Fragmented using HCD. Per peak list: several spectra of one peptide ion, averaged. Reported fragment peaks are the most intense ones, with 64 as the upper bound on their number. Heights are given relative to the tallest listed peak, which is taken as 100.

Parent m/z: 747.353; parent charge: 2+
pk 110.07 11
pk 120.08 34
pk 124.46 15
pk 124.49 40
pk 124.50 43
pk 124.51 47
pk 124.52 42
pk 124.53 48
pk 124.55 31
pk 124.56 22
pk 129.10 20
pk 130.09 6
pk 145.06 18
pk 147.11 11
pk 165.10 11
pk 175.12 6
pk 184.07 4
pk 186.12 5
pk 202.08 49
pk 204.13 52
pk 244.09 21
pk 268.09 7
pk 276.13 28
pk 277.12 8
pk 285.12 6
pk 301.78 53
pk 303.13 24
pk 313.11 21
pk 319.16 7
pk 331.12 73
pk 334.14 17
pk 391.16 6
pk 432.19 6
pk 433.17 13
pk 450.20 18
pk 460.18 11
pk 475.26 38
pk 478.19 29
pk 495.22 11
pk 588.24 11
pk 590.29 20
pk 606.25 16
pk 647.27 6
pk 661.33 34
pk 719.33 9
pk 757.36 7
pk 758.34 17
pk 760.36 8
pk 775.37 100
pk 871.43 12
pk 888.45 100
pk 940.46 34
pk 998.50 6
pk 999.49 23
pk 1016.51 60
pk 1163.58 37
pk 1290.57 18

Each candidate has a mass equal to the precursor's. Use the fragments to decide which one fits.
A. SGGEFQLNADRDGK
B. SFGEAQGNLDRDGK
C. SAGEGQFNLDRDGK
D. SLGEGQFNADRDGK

A (SGGEFQLNADRDGK).

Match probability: 0.99
Labelled peaks: 775.37 [y7], 888.45 [y8], 331.12 [b4], 1016.51 [y9], 204.13 [y2], 202.08 [b3], 475.26 [y4], 1163.58 [y10], 120.08 [imm(F)], 661.33 [y6], 478.19 [b5], 276.13 [int FQ], 303.13 [a4], 999.49 [y9-NH3], 244.09 [int GGE], 313.11 [b4-H2O], 129.10 [y1-H2O], 590.29 [y5], 145.06 [b2], 1290.57 [b12], 450.20 [a5], 334.14 [int GEF], 758.34 [y7-NH3], 606.25 [b6], 871.43 [y8-NH3], 460.18 [b5-H2O], 147.11 [y1], 588.24 [b6-H2O], 719.33 [b7], 277.12 [int EF], 757.36 [y7-H2O], 319.16 [y3], 130.09 [y1-NH3], 391.16 [int GGEF], 998.50 [y9-H2O], 186.12 [y2-H2O], 184.07 [b3-H2O]